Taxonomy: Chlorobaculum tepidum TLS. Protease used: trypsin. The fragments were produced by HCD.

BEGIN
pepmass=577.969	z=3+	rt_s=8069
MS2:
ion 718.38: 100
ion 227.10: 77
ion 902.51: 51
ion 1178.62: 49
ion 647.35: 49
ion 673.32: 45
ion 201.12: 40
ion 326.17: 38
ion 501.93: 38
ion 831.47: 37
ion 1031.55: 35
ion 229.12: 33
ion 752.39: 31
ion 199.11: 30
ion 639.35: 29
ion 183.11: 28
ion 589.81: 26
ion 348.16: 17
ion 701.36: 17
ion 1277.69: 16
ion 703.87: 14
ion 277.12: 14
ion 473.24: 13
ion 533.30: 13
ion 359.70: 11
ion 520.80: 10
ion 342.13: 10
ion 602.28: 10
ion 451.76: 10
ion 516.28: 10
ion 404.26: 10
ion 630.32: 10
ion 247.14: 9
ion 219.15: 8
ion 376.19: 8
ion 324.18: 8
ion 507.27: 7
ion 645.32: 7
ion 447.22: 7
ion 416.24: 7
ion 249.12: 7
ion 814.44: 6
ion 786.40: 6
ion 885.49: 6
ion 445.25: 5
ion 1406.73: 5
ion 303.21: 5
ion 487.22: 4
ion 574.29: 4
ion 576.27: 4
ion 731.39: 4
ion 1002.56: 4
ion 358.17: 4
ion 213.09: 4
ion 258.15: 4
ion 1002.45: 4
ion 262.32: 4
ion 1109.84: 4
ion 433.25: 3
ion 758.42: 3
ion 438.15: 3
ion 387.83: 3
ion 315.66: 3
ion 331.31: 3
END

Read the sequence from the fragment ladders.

The precursor ion at m/z 577.969 carries charge 3+, so its neutral mass is 1730.885 Da.

y ladder as read from the C-terminus, with water plus a proton (19.018) as the base:
y2 303.21: +284.19 = possibly K + R
y3 404.26: +101.05 = T
y4 533.30: +129.04 = E
y5 647.35: +114.05 = N
y6 718.38: +71.03 = A
y7 831.47: +113.09 = L/I
y8 902.51: +71.04 = A
y9 1031.55: +129.04 = E
y10 1178.62: +147.07 = F
y11 1277.69: +99.07 = V
y12 1406.73: +129.04 = E
End of the y ladder to MH+: 325.16 = an unassigned stretch

b ladder (N-terminus first), start = proton (1.007):
b2 229.12: +228.11 = possibly D + L/I, or E + V, or M + P
b3 326.17: +97.05 = P

Partial sequence: <gap 228.11>PEVFEALANET<gap 284.19>. Leu and Ile weigh the same, so both are written L.

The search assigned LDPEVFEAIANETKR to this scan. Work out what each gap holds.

LD accounts for the 228.11 gap (calc. 228.111).
KR accounts for the 284.19 gap (calc. 284.196).
Its calculated mass is 1730.884 Da, and the precursor gives 1730.885.

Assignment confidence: confident, 99%
Annotated peaks: {"199.11": "internal PE-CO", "201.12": "a2", "213.09": "internal DP", "219.15": "internal VF-CO", "227.10": "internal PE", "229.12": "b2", "247.14": "internal VF", "249.12": "internal FE-CO", "258.15": "y4-H2O^2+", "277.12": "internal FE", "303.21": "y2", "315.66": "y5-NH3^2+", "324.18": "y5^2+", "326.17": "b3", "342.13": "internal DPE", "348.16": "internal FEA", "358.17": "internal EVF-H2O", "359.70": "y6^2+", "376.19": "internal EVF", "404.26": "y3", "416.24": "y7^2+", "447.22": "internal VFEA", "451.76": "y8^2+", "473.24": "internal PEVF", "501.93": "y13^3+", "507.27": "y9-H2O^2+", "516.28": "y9^2+", "533.30": "y4", "589.81": "y10^2+", "602.28": "internal PEVFE", "630.32": "y5-NH3", "639.35": "y11^2+", "647.35": "y5", "673.32": "internal PEVFEA", "703.87": "y12^2+", "718.38": "y6", "752.39": "y13^2+", "814.44": "y7-NH3", "831.47": "y7", "902.51": "y8", "1031.55": "y9", "1178.62": "y10", "1277.69": "y11", "1406.73": "y12"}